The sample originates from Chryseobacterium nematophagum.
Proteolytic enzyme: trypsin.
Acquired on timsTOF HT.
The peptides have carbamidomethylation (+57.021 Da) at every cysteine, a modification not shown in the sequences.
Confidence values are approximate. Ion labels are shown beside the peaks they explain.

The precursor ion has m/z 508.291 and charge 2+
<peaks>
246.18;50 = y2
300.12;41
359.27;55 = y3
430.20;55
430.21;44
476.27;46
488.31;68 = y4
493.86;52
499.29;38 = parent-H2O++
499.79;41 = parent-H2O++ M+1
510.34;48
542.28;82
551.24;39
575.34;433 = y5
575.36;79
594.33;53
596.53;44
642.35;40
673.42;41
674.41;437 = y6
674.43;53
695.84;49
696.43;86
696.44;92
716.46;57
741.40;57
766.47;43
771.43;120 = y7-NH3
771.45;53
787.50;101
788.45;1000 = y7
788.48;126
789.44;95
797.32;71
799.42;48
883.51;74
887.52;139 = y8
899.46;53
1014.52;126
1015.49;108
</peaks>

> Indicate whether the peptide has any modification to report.
Yes, the peptide carries deamidation on Q7.

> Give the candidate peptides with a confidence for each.
- GAVNVSQ[Deamidated]LVK (confidence 0.99)